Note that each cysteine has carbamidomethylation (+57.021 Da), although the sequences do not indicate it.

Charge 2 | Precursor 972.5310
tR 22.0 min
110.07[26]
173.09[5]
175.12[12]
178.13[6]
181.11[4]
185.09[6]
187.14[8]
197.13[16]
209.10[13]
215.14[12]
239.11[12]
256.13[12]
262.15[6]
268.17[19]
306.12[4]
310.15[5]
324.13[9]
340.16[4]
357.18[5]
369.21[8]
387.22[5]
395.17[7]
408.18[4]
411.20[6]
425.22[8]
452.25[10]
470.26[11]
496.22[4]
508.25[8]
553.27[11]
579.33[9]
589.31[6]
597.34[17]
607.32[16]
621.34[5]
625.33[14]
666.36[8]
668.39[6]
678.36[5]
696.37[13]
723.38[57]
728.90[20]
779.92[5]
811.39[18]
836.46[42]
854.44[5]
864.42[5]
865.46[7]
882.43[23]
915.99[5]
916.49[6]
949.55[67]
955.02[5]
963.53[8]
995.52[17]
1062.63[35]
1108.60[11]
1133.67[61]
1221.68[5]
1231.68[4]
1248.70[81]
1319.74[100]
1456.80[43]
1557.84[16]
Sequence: LTATTHADAILLGLQYSR
Confidence: very strong
Elemental formula: C86H142N24O27; Precursor error: -0.1 ppm; Share of listed intensity explained: 89%; Bond coverage: 15 of 17; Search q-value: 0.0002; Precursor neutral mass: 1943.047 Da; Order not fixed by the main ion series: A3-T4, Q15-Y16
What each peak is:
110.07[26] imm(H)
173.09[5] internal TA
175.12[12] y1
178.13[6] none
181.11[4] internal HA-CO
185.09[6] none
187.14[8] a2
197.13[16] b2-H2O
209.10[13] internal HA
215.14[12] b2
239.11[12] internal TH
256.13[12] none
262.15[6] y2
268.17[19] b3-H2O
306.12[4] none
310.15[5] internal THA
324.13[9] internal HAD
340.16[4] internal TTH
357.18[5] none
369.21[8] b4-H2O
387.22[5] b4
395.17[7] internal HADA
408.18[4] none
411.20[6] internal ATTH
425.22[8] none
452.25[10] none
470.26[11] b5-H2O
496.22[4] none
508.25[8] none
553.27[11] y4
579.33[9] none
589.31[6] none
597.34[17] a6
607.32[16] b6-H2O
621.34[5] none
625.33[14] b6
666.36[8] y5
668.39[6] none
678.36[5] b7-H2O
696.37[13] b7
723.38[57] y6
728.90[20] y13 2+
779.92[5] none
811.39[18] b8
836.46[42] y7
854.44[5] a9
864.42[5] b9-H2O
865.46[7] none
882.43[23] b9
915.99[5] y17 2+
916.49[6] y17 2+ 13C
949.55[67] y8
955.02[5] none
963.53[8] precursor-H2O 2+
995.52[17] b10
1062.63[35] y9
1108.60[11] b11
1133.67[61] y10
1221.68[5] b12
1231.68[4] y11-NH3
1248.70[81] y11
1319.74[100] y12
1456.80[43] y13
1557.84[16] y14

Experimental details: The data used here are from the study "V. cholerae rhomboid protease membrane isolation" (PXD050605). The sample was sourced from Vibrio cholerae O1 biovar El Tor str. N16961. Cells lysed by French Press, membranes pelleted by ultracentrifugation, SDS-PAGE gel cut into 10 bands, in-gel trypsin digestion, nanoLC-MS/MS on Orbitrap Fusion Lumos, data-dependent acquisition. The sample: strain: N16961; material: membrane fraction; fraction: gel band 10. Proteolysis: trypsin. Run on Orbitrap Fusion Lumos.